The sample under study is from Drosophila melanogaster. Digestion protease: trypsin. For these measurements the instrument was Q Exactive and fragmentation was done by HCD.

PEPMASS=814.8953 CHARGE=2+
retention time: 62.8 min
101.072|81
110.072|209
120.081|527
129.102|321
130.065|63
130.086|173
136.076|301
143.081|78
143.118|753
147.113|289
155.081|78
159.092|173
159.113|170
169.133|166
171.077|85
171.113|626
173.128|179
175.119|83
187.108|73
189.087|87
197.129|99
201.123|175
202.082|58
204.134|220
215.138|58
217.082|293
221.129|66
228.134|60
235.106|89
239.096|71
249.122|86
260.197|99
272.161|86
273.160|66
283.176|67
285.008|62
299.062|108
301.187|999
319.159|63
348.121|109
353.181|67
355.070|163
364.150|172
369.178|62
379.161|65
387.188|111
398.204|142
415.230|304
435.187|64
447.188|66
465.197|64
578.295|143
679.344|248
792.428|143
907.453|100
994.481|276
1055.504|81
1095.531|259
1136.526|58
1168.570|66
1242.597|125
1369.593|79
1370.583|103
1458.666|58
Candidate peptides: {"AVTDFTSDITYNPGK": "99%"}
Modified residues: none
Theoretical neutral mass: 1627.7730 Da
Share of listed intensity explained: 76%
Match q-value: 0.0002
Order not fixed by the main ion series: A1-V2
Ion assignments: 147.113 = y1, 204.134 = y2, 301.187 = y3, 415.230 = y4, 578.295 = y5, 679.344 = y6, 792.428 = y7, 907.453 = y8, 994.481 = y9, 1095.531 = y10, 1242.597 = y11, 1458.666 = y13, 171.113 = b2, 272.161 = b3, 387.188 = b4, 129.102 = y1-H2O, 130.086 = y1-NH3, 187.108 = y2-NH3, 283.176 = y3-H2O, 398.204 = y4-NH3, 369.178 = b4-H2O, 143.118 = a2, 155.081 = internal-PG, 171.077 = internal-TS-H2O, 173.128 = internal-VT-CO, 189.087 = internal-TS, 197.129 = internal-IT-H2O, 201.123 = internal-VT, 215.138 = internal-IT, 217.082 = internal-TD, 221.129 = internal-FT-CO, 249.122 = internal-FT, 364.150 = internal-TDF, 379.161 = internal-TYN, 465.197 = internal-TDFT, 120.081 = immonium F, 136.076 = immonium Y